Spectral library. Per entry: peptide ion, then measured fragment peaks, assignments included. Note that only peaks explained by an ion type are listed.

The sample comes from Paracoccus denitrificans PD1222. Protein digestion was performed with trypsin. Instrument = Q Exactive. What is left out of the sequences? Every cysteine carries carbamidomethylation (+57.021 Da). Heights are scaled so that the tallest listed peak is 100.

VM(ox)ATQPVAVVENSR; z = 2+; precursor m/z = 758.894
    970.533	100 = y9
    247.112	33 = b2
    1270.682	17 = y12
    318.149	17 = b3
    1098.595	16 = y10
    401.186	10 = b4-H2O
    1199.642	10 = y11
    604.309	9 = y5
    774.413	9 = y7
    419.197	8 = b4
    219.079	7 = int. M(ox)A
    175.119	6 = y1
    183.113	6 = b2-CH4SO
    376.194	5 = y3
    529.245	5 = b5-H2O
    547.250	5 = b5
    254.150	3 = b3-CH4SO
    1081.559	3 = y10-NH3
    230.114	3 = int. TQ
    703.375	3 = y6
    1253.653	2 = y12-NH3
Match confidence: almost certain

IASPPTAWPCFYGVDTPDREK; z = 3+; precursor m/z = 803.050
    1583.718	100 = y13
    185.129	100 = b2
    792.361	99 = y13++
    745.383	91 = y6
    860.412	90 = y7
    1019.973	88 = y17++
    1016.504	87 = y9
    1068.500	76 = y18++
    644.335	64 = y5
    712.668	61 = y18+++
    553.279	52 = int. PPTAW
    185.093	44 = int. SP
    1179.559	44 = y10
    270.145	39 = int. PTA
    432.258	38 = y3
    272.160	36 = b3
    456.224	33 = int. PTAW
    885.401	29 = y14++
    252.134	25 = int. PTA-H2O
    367.198	22 = int. PPTA
Match confidence: almost certain

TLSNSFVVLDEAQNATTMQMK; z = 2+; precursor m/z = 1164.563
    1579.749	100 = y14
    1480.676	100 = y13
    1367.594	77 = y12
    1123.527	40 = y10
    924.430	40 = y8
    1052.499	38 = y9
    632.303	31 = b6-H2O
    638.304	29 = y5
    739.348	29 = y6
    732.363	26 = b7-NH3
    1252.570	26 = y11
    215.140	25 = b2
    810.385	24 = y7
    406.212	23 = y3
    537.254	22 = y4
    278.154	22 = y2
    731.376	21 = b7-H2O
    749.383	19 = b7
    389.186	12 = y3-NH3
    202.083	11 = int. SN
    187.144	11 = a2
    650.316	10 = b6
    1035.470	10 = y9-NH3
    289.113	9 = int. SNS
    503.243	9 = b5
    831.435	9 = b8-NH3
    1463.655	8 = y13-NH3
Match confidence: almost certain

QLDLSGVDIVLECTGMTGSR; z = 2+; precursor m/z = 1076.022
    1438.670	100 = y13
    1210.557	87 = y11
    1111.489	86 = y10
    998.408	68 = y9
    1681.802	54 = y16
    1594.774	53 = y15
    214.155	41 = a2
    357.177	39 = b3
    869.364	39 = y8
    1067.525	38 = precursor-NH3++
    1323.645	35 = y12
    540.269	28 = b5-NH3
    1909.907	27 = y18
    175.119	25 = y1
    339.166	25 = b3-H2O
    1067.023	24 = precursor-H2O++
    242.150	23 = b2
    453.236	20 = b4-NH3
    340.150	20 = b3-NH3
    709.335	20 = y7
    1537.741	19 = y14
    201.124	18 = int. LS
    420.218	17 = y4
    1794.873	11 = y17
Match confidence: almost certain

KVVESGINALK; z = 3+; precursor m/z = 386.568
    86.097	100 = immonium L/I
    84.082	43 = immonium K-NH3
    445.277	28 = y4
    129.102	24 = y1-H2O
    147.113	17 = y1
    186.088	11 = int. NA
    102.055	10 = immonium E
    130.087	10 = y1-NH3
    299.171	10 = int. INA
    600.336	10 = b6
    260.197	9 = y2
    331.234	9 = y3
    143.118	8 = int. GI-CO
    327.240	7 = b3
    428.247	7 = y4-NH3
    158.092	7 = int. NA-CO
    87.056	6 = immonium N
    84.045	6 = immonium E-H2O
    615.383	6 = y6
    582.328	5 = b6-H2O
    572.343	3 = a6
    228.135	3 = int. IN
    171.113	3 = int. GI
Match confidence: almost certain